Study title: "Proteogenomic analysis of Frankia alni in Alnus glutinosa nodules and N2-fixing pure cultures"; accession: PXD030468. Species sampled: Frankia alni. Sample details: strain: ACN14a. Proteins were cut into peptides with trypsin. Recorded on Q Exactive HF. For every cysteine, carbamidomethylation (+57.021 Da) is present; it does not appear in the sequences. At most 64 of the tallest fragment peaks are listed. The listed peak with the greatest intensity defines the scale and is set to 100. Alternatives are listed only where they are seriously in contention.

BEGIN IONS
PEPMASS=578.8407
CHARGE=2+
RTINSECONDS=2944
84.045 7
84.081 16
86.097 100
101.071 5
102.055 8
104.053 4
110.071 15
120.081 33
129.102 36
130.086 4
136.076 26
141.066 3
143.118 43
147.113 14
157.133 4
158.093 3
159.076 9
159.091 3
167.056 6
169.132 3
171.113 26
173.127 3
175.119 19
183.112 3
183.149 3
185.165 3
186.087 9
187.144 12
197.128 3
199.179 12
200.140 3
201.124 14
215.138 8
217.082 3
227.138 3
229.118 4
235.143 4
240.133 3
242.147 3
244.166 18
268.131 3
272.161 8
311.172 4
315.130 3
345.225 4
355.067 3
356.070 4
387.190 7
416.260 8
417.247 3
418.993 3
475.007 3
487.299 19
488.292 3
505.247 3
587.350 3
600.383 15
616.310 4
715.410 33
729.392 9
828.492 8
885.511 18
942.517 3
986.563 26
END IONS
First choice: AVTGLDLAAAVR
How sure: very strong
Modifications: none
Formula: C50H89N15O16
Calculated mass: 1155.6612 Da
Error: +4.9 ppm
Cleavages seen: 9 of 11
Protein: DUF1015 domain-containing protein (FRAAL5189, Q0RFB7)
Residues: 261-272
Measured neutral mass: 1155.667 Da
Interpreted peaks: y1 +R at 175.12; y3 +AV at 345.23; y4 +A at 416.26; y5 +A at 487.30; y6 +L at 600.38; y7 +D at 715.41; y8 +L at 828.49; y9 +G at 885.51; y10 +T at 986.56; b2 +AV at 171.11; b3 +T at 272.16; y1-17 at 158.09; b4-18 at 311.17; a2 at 143.12; a3 at 244.17; int TG-18 at 141.07; int TG at 159.08; int VT-28 at 173.13; int VT-18 at 183.11; int VT at 201.12; int LD at 229.12; int TGLD at 387.19; L/I immonium at 86.10